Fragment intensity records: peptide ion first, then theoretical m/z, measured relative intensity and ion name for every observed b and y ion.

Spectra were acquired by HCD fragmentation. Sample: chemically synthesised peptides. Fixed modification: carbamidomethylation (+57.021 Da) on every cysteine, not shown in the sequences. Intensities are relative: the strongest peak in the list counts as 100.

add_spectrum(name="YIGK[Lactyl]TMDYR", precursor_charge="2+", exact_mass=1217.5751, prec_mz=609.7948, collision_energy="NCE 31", peaks=[(175.12,14,"y_1+"),(277.15,14,"b_2+"),(334.18,2,"b_3+"),(338.18,55,"y_2+"),(443.21,5,"y_6++"),(453.21,5,"y_3+"),(528.26,4,"y_8++"),(534.29,1,"b_4+"),(584.25,8,"y_4+"),(685.30,27,"y_5+"),(766.38,1,"b_6+"),(881.41,1,"b_7+"),(885.41,4,"y_6+"),(942.43,100,"y_7+"),(1055.52,6,"y_8+")])

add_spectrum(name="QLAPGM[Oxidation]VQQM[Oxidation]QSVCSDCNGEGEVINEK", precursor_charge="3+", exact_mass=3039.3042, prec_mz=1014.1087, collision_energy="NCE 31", peaks=[(147.11,40,"y_1+"),(242.15,56,"b_2+"),(276.16,33,"y_2+"),(313.19,86,"b_3+"),(390.20,100,"y_3+"),(410.24,5,"b_4+"),(467.26,4,"b_5+"),(503.28,48,"y_4+"),(602.35,20,"y_5+"),(614.30,5,"b_6+"),(713.37,14,"b_7+"),(731.39,12,"y_6+"),(788.41,40,"y_7+"),(841.42,14,"b_8+"),(917.46,21,"y_8+"),(969.48,8,"b_9+"),(974.48,49,"y_9+"),(1088.52,15,"y_10+"),(1116.52,6,"b_10+"),(1430.68,9,"b_13+")])

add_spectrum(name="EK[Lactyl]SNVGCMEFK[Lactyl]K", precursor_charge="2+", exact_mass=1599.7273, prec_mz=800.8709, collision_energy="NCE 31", peaks=[(147.11,68,"y_1+"),(330.17,71,"b_2+"),(347.23,100,"y_2+"),(417.20,32,"b_3+"),(486.22,1,"y_7++"),(489.70,8,"b_8++"),(494.30,49,"y_3+"),(531.24,11,"b_4+"),(592.78,7,"y_9++"),(623.34,40,"y_4+"),(630.31,14,"b_5+"),(687.33,9,"b_6+"),(754.38,22,"y_5+"),(914.41,1,"y_6+"),(971.43,24,"y_7+")])

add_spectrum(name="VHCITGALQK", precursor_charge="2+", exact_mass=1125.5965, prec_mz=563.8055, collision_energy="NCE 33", peaks=[(147.11,17,"y_1+"),(237.13,100,"b_2+"),(275.17,13,"y_2+"),(388.26,11,"y_3+"),(397.17,24,"b_3+"),(514.27,52,"y_9++"),(516.31,12,"y_5+"),(617.36,23,"y_6+"),(668.32,10,"b_6+"),(730.45,20,"y_7+"),(739.36,17,"b_7+"),(852.44,7,"b_8+"),(890.48,60,"y_8+")])

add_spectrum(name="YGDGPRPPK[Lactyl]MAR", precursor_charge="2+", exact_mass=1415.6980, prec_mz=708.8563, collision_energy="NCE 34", peaks=[(175.12,14,"y_1+"),(221.09,1,"b_2+"),(246.16,1,"y_2+"),(336.12,1,"b_3+"),(377.20,1,"y_3+"),(386.21,4,"y_6++"),(393.14,1,"b_4+"),(512.79,2,"y_8++"),(520.76,2,"b_9++"),(541.30,100,"y_9++"),(577.31,1,"y_4+"),(586.28,1,"b_10++"),(598.81,1,"y_10++"),(621.80,1,"b_11++"),(627.32,1,"y_11++"),(646.29,6,"b_6+"),(674.37,2,"y_5+"),(771.42,23,"y_6+"),(1040.52,4,"b_9+"),(1171.56,3,"b_10+"),(1242.59,4,"b_11+")])